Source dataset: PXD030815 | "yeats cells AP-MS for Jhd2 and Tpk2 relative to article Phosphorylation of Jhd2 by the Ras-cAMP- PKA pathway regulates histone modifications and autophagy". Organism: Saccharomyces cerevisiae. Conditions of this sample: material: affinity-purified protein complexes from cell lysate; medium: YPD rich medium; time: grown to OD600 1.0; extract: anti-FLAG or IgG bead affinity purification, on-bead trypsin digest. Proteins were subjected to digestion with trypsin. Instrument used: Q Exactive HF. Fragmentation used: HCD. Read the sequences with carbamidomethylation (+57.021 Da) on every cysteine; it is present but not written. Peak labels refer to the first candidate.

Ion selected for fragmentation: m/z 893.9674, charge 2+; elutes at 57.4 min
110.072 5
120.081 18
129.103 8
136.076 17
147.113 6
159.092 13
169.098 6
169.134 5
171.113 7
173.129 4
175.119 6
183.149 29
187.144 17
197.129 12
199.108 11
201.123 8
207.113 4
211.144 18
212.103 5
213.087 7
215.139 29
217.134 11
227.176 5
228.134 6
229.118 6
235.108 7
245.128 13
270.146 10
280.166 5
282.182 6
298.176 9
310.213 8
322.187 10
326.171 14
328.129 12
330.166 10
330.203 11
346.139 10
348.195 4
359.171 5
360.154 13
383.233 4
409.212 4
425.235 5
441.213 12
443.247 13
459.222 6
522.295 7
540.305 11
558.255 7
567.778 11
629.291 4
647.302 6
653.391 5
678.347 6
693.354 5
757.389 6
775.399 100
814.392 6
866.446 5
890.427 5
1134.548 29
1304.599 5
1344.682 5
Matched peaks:
147.113 → y1
678.347 → y6
775.399 → y7
890.427 → y8
1134.548 → y10
567.778 → y10++
1344.682 → y12
215.139 → b2
443.247 → b4
540.305 → b5
653.391 → b6
129.103 → y1-H2O
201.123 → y2-NH3
330.166 → y3-NH3
757.389 → y7-H2O
197.129 → b2-H2O
310.213 → b3-H2O
522.295 → b5-H2O
187.144 → a2
183.149 → internal PI-CO
207.113 → internal SF-CO
211.144 → internal PI
213.087 → internal DP
217.134 → internal PF-CO
229.118 → internal ID
235.108 → internal SF
245.128 → internal PF
326.171 → internal IDP
360.154 → internal PFD
558.255 → internal PPSFE
629.291 → internal PPSFEA
120.081 → immonium F
Likeliest peptide: LTIDPIPFDPPSFEAK
Confidence: high
Other possibilities: none close
Mods: none
Precursor mass error: +0.8 ppm
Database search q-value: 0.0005
Source protein: RNA polymerase-associated protein LEO1 (LEO1, P38439)
Position in protein: 177-192
Organism: Saccharomyces cerevisiae
Cleavage: one end was not made by the enzyme
Stretches of unproven order: L1-T2, I3-D4, P7-F8, P11-A15